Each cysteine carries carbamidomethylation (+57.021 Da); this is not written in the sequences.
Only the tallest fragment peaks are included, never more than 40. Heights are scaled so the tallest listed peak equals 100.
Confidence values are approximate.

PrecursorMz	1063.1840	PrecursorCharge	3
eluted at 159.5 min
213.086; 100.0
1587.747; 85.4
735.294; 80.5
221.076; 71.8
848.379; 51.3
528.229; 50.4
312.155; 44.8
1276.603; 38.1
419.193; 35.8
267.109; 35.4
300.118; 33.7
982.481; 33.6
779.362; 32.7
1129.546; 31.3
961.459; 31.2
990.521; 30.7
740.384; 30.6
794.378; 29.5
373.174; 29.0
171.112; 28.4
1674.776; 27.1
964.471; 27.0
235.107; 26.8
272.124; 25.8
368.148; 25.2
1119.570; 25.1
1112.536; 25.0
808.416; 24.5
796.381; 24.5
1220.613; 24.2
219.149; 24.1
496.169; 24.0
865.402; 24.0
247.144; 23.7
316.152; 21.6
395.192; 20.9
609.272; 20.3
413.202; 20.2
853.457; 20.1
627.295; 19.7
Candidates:
- AVENGPDLSVFVGDLSPDVTDVLLHETFSD - highly likely
Chemical formula: C141H215N33O51 | Calculated mass: 3186.5245 Da | Intensity explained: 81% | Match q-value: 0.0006 | Peptide ends: one end was not made by the enzyme | Order not fixed by the main ion series: A1-V2, E3-L8, S9-V10, V12-L15, P17-V19, T20-V22, H25-T27, S29-D30
Peak annotations: 221.076 [y2], 368.148 [y3], 735.294 [y6], 848.379 [y7], 961.459 [y8], 1276.603 [y11], 1587.747 [y14], 794.378 [y14(2+)], 1674.776 [y15], 171.112 [b2], 796.381 [b8], 982.481 [b10], 1129.546 [b11], 779.362 [b8-NH3], 865.402 [b9-H2O], 964.471 [b10-H2O], 213.086 [int. PD], 219.149 [int. VF-CO], 235.107 [int. FS], 247.144 [int. VF], 267.109 [int. HE], 272.124 [int. VGD], 300.118 [int. SPD], 312.155 [int. PDV], 373.174 [int. GDLS], 413.202 [int. PDLS], 419.193 [int. FVGD], 528.229 [int. PDVTD], 627.295 [int. PDVTDV]

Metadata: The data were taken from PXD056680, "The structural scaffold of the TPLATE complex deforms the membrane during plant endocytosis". Biological source: Arabidopsis thaliana. Peptides were produced with trypsin as the protease.